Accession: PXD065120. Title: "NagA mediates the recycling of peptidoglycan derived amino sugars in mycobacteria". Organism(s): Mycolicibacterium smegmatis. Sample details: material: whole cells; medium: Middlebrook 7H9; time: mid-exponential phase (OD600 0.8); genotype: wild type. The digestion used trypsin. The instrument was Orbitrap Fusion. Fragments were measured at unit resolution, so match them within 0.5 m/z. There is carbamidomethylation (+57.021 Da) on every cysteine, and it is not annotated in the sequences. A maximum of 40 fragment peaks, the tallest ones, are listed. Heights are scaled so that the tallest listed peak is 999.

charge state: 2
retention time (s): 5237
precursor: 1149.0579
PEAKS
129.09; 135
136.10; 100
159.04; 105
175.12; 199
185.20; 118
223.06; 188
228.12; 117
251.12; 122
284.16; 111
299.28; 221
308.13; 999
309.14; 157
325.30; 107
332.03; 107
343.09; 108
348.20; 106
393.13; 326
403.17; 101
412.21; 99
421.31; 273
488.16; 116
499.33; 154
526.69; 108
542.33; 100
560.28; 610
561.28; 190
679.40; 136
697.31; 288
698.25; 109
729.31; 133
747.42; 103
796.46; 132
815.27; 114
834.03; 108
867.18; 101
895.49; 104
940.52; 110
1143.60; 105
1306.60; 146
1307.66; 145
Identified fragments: y3+ = 348.20 | y5+ = 560.28 | y6+ = 697.31 | y7+ = 796.46 | y8+ = 895.49 | y10+ = 1143.60 | y11+ = 1306.60 | b2+ = 251.12 | b3+ = 308.13 | b4+ = 421.31 | y1-H2O+ = 129.09 | y5-H2O+ = 542.33 | y6-H2O+ = 679.40 | b4-H2O+ = 403.17 | a2+ = 223.06 | a4+ = 393.13 | immonium Y = 136.10 | y5+ 13C = 561.28 | y6+ 13C = 698.25 | y11+ 13C = 1307.66
Top hit: SYGLIEDNVYTFVVHPDSNK
Confidence in the match: 99%
PTMs: none
Explained intensity: 64%
Backbone bonds with an ion: 10 of 19
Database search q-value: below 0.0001
Order taken from the database: S1-Y2, I5-V9, T11-F12, P16-D17, S18-K20